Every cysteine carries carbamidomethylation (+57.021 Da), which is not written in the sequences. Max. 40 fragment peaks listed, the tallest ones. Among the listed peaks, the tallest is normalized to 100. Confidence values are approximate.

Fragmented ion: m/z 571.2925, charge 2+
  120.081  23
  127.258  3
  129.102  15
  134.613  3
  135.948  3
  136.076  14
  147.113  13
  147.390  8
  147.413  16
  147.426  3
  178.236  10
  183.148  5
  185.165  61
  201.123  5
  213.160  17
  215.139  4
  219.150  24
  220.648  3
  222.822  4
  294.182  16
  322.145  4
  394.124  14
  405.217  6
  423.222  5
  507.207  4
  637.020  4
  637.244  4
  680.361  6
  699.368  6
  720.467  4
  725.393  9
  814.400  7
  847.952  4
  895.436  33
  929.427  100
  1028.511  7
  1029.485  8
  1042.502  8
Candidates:
1. LVDDYLEFK [very high]
Modifications: none | Molecular formula: C54H80N10O17 | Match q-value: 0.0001
Annotation:
120.081 imm(F)
129.102 y1-18
136.076 imm(Y)
147.113 y1
185.165 a2
213.160 b2
294.182 y2
394.124 internal-DDY
405.217 y3-18
423.222 y3
507.207 internal-DDYL
699.368 y5
814.400 y6
929.427 y7

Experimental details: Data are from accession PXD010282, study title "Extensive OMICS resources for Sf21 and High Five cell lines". The study's record names Spodoptera frugiperda and Trichoplusia ni. Recorded for this sample: strain: High Five; material: cells; extract: tryptic peptides, high pH reversed-phase prefractionated; method: MaxQuant Andromeda peak list, HCD FTMS. Protease for the digest: trypsin. Fragment peaks have been charge-reduced to 1+ wherever their charge could be determined.